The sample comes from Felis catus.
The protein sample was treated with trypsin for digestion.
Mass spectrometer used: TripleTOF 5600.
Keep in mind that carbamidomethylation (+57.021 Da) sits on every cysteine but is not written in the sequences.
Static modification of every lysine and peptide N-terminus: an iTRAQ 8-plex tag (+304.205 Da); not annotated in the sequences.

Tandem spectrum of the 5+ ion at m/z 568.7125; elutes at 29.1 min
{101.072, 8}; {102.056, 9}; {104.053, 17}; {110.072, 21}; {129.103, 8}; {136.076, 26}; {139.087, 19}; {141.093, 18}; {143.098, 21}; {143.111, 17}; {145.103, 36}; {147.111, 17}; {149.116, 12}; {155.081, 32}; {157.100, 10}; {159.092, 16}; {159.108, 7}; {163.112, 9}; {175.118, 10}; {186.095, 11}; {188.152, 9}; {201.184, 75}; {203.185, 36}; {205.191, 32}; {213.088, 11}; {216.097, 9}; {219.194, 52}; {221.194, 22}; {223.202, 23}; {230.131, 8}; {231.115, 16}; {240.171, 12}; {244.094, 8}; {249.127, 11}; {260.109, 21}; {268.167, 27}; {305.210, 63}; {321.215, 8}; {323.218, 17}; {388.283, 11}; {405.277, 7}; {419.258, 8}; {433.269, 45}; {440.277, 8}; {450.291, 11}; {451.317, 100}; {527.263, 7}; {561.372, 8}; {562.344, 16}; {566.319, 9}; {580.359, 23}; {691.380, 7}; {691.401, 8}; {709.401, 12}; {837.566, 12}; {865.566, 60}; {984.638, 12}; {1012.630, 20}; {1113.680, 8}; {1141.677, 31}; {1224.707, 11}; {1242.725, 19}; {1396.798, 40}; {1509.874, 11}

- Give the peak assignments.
  y1 +K = 451.317, y2 +E = 580.359, y3 +E = 709.401, b1 +Q = 433.269, b2 +K = 865.566, b3 +F = 1012.630, b4 +E = 1141.677, b5 +T = 1242.725, b7 +PG = 1396.798, b8 +I = 1509.874, y2-H2O = 562.344, b5-H2O = 1224.707, a1 = 405.277, a2 = 837.566, a3 = 984.638, a4 = 1113.680, PGI internal = 268.167, PGIMQ internal = 527.263, immonium M = 104.053, cleaved tag = 305.210

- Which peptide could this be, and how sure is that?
  QKFETPGIMQFTNEEK
Probability: 99%

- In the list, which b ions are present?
  b1, b2, b3, b4, b5, b7 and b8.

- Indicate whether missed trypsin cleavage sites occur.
  Number missed: 1, directly after K2.